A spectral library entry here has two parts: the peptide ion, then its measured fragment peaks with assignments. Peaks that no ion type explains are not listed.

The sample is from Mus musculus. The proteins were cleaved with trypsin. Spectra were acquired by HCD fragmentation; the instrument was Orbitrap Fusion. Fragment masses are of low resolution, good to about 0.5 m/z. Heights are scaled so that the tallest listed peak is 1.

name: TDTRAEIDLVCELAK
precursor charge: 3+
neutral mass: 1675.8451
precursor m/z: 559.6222
mz|height|ion
902.40|1.00|b8
563.27|0.94|y5
662.37|0.71|y6
674.32|0.55|b6
903.42|0.48|b8 iso1
731.12|0.41|y13^2+
890.46|0.33|y8
564.25|0.31|y5 iso1
663.36|0.30|y6 iso1
1015.51|0.30|b9
775.39|0.28|y7
218.19|0.23|y2
788.59|0.22|y14^2+
201.10|0.22|y2-NH3
331.33|0.21|y3
675.26|0.21|b6 iso1
451.89|0.20|b8^2+
1016.49|0.20|b9 iso1
217.13|0.19|b2
129.09|0.17|y1-H2O
891.44|0.16|y8 iso1
787.41|0.13|b7
189.09|0.13|a2
776.43|0.13|y7 iso1
337.71|0.13|b6^2+
460.33|0.11|y4
199.16|0.11|b2-H2O
147.03|0.10|y1
END
Estimated confidence: 0.99

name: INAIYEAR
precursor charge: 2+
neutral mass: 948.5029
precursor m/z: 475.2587
mz|height|ion
538.31|1.00|y4
722.41|0.92|y6
836.43|0.64|y7
228.17|0.54|b2
723.41|0.54|y6 iso1
651.34|0.53|y5
837.46|0.39|y7 iso1
299.20|0.37|b3
539.34|0.37|y4 iso1
246.20|0.36|y2
136.14|0.32|imm. Y
175.14|0.21|y1
652.32|0.21|y5 iso1
211.14|0.17|b2-NH3
375.23|0.15|y3
200.17|0.13|a2
819.41|0.10|y7-NH3
END
Estimated confidence: 0.99

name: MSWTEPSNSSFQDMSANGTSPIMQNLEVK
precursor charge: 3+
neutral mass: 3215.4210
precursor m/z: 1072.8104
mz|height|ion
861.47|1.00|y7
1158.69|0.93|y10
159.11|0.74|imm. W
617.24|0.73|b5-H2O
536.43|0.63|y9^2+
488.22|0.59|y4
730.41|0.58|y6
1159.68|0.52|y10 iso1
1316.77|0.49|y12
602.39|0.47|y5
387.19|0.44|b3-H2O
635.25|0.40|b5
246.19|0.40|y2
1259.60|0.40|y11
375.28|0.38|y3
862.49|0.35|y7 iso1
1317.73|0.35|y12 iso1
974.52|0.32|y8
1020.42|0.32|b9
147.12|0.31|y1
731.35|0.29|y6 iso1
END
Estimated confidence: 0.99